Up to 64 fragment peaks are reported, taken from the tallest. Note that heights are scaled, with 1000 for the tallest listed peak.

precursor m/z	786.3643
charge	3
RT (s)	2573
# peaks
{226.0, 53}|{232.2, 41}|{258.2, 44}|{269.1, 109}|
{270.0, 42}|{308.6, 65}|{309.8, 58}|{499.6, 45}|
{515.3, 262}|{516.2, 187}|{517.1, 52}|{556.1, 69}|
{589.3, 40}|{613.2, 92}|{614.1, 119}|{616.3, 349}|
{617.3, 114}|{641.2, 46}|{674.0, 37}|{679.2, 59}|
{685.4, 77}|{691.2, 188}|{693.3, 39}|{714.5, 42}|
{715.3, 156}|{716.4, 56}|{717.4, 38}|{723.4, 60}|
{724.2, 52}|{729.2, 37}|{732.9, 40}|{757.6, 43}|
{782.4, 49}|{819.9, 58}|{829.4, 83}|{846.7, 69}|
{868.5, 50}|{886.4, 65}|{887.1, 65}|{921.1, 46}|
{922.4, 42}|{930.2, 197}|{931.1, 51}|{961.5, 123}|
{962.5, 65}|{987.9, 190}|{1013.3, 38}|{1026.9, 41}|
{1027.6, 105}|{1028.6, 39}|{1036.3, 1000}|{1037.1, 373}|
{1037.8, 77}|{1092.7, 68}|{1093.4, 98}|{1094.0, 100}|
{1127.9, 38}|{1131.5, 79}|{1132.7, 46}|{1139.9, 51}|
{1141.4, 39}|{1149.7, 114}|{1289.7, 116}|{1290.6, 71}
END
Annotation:
ion	m/z
y2 +GR	232.2
y5 +PVS	515.3
y5^2+	258.2
y6 +T	616.3
y6^2+	308.6
y7 +V	715.3
y9 +DM	961.5
y11 +GL	1131.5
y13 +GT	1289.7
y15^2+ +SH	757.6
y18^2+ +NGS	886.4
y19^2+ +S	930.2
y20^2+ +D	987.9
y21^2+ +P	1036.3
y21^3+	691.2
y22^2+ +N	1093.4
b13^2+	614.1
b3-H2O	269.1
y17^2+ or y8-NH3	829.4
y6 M+1	617.3
y7 M+1	716.4
y9 M+1	962.5
y11 M+1	1132.7
y13 M+1	1290.6
Candidates, best first:
1) ATNPDSNGSSHGTGLDMVTPVSGR [99%]
PTMs: none; Chemical formula: C94H153N31O38S; Share of listed intensity explained: 58%; Bonds covered: 13 of 23; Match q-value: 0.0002

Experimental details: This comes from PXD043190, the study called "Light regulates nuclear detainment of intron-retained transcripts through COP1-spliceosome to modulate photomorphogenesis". Origin (species): Arabidopsis thaliana. Sample details: genotype: DCS6 overexpression (YFP tag); treatment: immunoprecipitation bait DCS6 (YFP tag). Enzyme: trypsin. For these measurements the instrument was Orbitrap Fusion and fragmentation was done by HCD. MS2 resolution: low (0.5 m/z tolerance).